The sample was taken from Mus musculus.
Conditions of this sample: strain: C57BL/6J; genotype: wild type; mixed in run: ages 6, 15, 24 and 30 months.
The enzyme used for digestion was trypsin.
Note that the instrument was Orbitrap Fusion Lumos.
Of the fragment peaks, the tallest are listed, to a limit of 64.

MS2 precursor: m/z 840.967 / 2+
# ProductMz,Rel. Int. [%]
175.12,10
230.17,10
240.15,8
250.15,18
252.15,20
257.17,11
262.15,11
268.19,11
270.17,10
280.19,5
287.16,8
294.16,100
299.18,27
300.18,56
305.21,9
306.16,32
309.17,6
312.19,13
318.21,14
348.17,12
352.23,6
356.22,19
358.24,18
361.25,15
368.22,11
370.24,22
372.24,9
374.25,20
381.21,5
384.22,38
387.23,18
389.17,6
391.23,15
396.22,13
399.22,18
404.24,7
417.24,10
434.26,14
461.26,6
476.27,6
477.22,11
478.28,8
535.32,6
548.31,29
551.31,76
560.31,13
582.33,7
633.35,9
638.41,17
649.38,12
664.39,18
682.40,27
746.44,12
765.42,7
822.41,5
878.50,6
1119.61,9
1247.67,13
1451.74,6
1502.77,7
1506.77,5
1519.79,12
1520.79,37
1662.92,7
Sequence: (+304.21)-EQALLSQELW(+3.99)R [likely]
Labelled peaks: b1 434.26 | y10 1247.67 | y9^2+ 560.31 | b4 746.44 | y2-NH3 348.17 | y1 175.12 | whole tag 305.21 | b3 633.35 | y9 1119.61 | y3 478.28 | y6 822.41